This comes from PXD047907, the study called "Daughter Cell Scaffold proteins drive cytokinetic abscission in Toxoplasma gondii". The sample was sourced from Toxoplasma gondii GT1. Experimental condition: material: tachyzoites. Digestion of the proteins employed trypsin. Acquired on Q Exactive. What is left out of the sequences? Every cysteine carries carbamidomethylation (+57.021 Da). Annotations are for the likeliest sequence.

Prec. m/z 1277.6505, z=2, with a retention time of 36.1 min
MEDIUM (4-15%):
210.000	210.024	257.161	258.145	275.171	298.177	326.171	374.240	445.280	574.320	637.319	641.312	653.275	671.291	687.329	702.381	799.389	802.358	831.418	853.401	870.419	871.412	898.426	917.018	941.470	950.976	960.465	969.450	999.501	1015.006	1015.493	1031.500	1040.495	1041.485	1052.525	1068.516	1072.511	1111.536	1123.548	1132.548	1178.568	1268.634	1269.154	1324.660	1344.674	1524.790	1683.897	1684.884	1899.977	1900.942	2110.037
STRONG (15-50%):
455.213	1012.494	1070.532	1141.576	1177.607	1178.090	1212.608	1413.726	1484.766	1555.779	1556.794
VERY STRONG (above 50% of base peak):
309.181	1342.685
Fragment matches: 257.16 -> y2-H2O, 258.15 -> y2-NH3, 275.17 -> y2, 298.18 -> b3, 326.17 -> int(PID), 374.24 -> y3, 445.28 -> y4, 455.21 -> int(PIDE), 574.32 -> y5, 637.32 -> b6-H2O, 641.31 -> int(PLTAEE), 671.29 -> int(PIDESE), 702.38 -> y6, 831.42 -> y7, 853.40 -> b8-H2O, 871.41 -> b8, 941.47 -> y18-H2O 2+, 960.47 -> y8, 999.50 -> b9, 1015.01 -> y19 2+, 1031.50 -> y9, 1052.53 -> b10-H2O, 1070.53 -> b10, 1072.51 -> y20 2+, 1123.55 -> b11-H2O, 1132.55 -> y10, 1141.58 -> b11, 1177.61 -> y22 2+, 1212.61 -> b12, 1268.63 -> precursor-H2O 2+, 1269.15 -> precursor-NH3 2+, 1324.66 -> y12-H2O, 1342.69 -> y12, 1413.73 -> y13, 1484.77 -> y14, 1555.78 -> y15, 1556.79 -> y15 13C, 1683.90 -> y16, 1899.98 -> y18, 2110.04 -> b20
Proposed peptide: SLPIDESEKAAAPLTAEEQEAVQK - 99%
Modified residues: none
Chemical formula: C109H180N28O42
Precursor error: +2.1 ppm
Cleavages seen: 19 of 23
Protein's organism: Toxoplasma gondii
Observed mass: 2553.286 Da